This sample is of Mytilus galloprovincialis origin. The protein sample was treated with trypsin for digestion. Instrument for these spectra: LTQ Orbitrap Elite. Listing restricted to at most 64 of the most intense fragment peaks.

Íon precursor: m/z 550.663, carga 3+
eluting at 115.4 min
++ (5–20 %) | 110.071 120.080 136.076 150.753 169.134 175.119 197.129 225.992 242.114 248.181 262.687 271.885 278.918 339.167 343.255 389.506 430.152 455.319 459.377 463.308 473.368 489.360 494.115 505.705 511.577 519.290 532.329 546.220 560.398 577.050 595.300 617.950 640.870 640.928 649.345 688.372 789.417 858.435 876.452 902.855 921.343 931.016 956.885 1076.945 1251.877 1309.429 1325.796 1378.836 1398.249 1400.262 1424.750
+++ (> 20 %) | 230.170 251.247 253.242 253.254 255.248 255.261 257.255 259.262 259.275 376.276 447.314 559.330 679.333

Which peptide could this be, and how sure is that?
[+229.1629]-LSEETSITIAK[+229.1629] - 0.99

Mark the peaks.
- intact tag, 230.170
- y1+, 376.276
- b3+, 559.330
- y2+, 447.314
- b5+, 789.417
- b4+, 688.372
- b6+, 876.452
- b1+, 343.255
- b6-H2O+, 858.435
- y3+, 560.398

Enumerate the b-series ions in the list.
b1, b3, b4, b5 and b6.

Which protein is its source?
Protein disulfide-isomerase (MGAL_10B041861, A0A8B6G1S8), residues 409 to 419.